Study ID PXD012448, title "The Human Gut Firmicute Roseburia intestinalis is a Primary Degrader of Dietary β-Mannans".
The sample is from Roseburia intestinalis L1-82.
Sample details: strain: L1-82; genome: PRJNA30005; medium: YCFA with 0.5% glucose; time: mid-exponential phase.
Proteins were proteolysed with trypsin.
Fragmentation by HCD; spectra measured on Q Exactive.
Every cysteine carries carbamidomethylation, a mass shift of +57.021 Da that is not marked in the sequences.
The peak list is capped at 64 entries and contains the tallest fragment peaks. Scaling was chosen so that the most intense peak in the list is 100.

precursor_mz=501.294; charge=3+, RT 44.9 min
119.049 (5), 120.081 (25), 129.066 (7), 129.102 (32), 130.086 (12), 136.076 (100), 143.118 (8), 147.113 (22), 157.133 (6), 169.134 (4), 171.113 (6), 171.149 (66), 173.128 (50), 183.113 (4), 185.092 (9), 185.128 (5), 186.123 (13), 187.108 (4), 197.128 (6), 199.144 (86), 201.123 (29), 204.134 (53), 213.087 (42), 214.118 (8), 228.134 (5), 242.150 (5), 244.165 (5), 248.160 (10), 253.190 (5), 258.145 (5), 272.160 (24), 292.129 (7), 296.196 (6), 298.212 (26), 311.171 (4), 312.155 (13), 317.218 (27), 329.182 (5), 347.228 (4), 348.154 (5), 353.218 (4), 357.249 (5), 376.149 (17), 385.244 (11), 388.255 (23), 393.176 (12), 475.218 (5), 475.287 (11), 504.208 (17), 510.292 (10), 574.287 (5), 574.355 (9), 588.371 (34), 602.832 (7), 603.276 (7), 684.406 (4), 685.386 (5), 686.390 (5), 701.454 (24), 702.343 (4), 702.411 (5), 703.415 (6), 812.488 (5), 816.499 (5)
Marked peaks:
- immonium Y, 136.076
- b2, 199.144
- a2, 171.149
- y2, 204.134
- internal PD, 213.087
- y6, 588.371
- y1-H2O, 129.102
- y3, 317.218
- b3, 298.212
- y7, 701.454
- internal SLA, 272.160
- y4, 388.255
- y1, 147.113
- internal PDYQ, 504.208
- internal PDY, 376.149
- y2-H2O, 186.123
- internal VPD, 312.155
- y1-NH3, 130.086
- internal LSLA, 385.244
- b5, 510.292
- internal PD-CO, 185.092
- internal IG-CO, 143.118
- y11^2+, 602.832
- internal YQ, 292.129
- internal LA-CO, 157.133
- internal IG, 171.113
- internal VP, 197.128
- internal VVP, 296.196
- y8-NH3, 812.488
- internal QL, 242.150
- internal LA, 185.128
- internal VPDY, 475.218
- internal QLS, 329.182
- y2-NH3, 187.108
- internal VP-CO, 169.134
- internal QLS-H2O, 311.171
Plausible peptides:
1. VVVPDYQLSLAIGK, firm, 99%
Elemental formula: C70H116N16O20; Calculated mass: 1500.8552 Da; Matched intensity: 75%; Organism: Roseburia intestinalis; Precursor neutral mass: 1500.860 Da; Order not shown by the fragments: P4-D5, Y6-Q7, S9-L10
Further peaks fit a co-eluting peptide: TVGLVNVLQVGAVTK, 3+, precursor 499.97. Ions: b2 201.123, y2 248.160, b3 258.145, y3 347.228, y5 475.287, y6 574.355, y7 702.411